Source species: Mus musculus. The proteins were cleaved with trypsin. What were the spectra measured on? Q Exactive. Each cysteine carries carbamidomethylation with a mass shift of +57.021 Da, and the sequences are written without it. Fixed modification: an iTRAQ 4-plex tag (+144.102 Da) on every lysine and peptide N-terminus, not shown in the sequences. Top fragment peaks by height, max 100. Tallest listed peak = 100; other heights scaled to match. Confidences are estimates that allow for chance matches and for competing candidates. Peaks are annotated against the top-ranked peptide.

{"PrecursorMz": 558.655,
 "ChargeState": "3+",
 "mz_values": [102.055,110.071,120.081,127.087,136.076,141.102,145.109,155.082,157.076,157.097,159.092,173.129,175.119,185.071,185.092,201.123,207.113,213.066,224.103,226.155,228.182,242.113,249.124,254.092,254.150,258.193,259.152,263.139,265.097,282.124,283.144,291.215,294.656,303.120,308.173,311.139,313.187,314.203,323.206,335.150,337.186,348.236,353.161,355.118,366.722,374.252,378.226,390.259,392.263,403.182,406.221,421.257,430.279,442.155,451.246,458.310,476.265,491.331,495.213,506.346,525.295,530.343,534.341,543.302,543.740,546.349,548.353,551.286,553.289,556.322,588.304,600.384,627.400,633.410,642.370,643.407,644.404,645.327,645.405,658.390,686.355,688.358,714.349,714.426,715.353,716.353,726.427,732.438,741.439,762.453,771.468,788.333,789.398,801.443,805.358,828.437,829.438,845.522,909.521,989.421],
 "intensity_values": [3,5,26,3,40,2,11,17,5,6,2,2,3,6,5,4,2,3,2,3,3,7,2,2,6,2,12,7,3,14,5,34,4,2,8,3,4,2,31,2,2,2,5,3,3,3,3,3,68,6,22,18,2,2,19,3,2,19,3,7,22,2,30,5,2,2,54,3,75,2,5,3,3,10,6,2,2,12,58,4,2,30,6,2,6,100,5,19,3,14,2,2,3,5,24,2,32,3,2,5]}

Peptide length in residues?
Its length is 12 residues.

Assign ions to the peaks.
  291.215 y1
  392.263 y2
  491.331 y3
  548.353 y4
  645.405 y5
  323.206 y5++
  732.438 y6
  366.722 y6++
  845.522 y7
  259.152 b1
  406.221 b2
  553.289 b3
  716.353 b4
  829.438 b5
  374.252 y2-H2O
  530.343 y4-H2O
  627.400 y5-H2O
  314.203 y5-H2O++
  714.426 y6-H2O
  378.226 a2
  525.295 a3
  688.358 a4
  801.443 a5
  127.087 internal PG-CO
  155.082 internal PG
  157.097 internal GV
  173.129 internal IS-CO
  185.092 internal SP
  201.123 internal IS
  224.103 internal SPG-H2O
  242.113 internal SPG
  254.150 internal PGV
  283.144 internal FY-CO
  311.139 internal FY
  120.081 imm. F
  136.076 imm. Y
  145.109 intact tag

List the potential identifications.
  NFFYIISPGVTK (prob. 99%)

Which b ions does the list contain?
b1, b2, b3, b4 and b5.

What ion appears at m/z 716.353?
At m/z 716.353 the ion is b4, which denotes the first 4 residues (NFFY), charge 1+.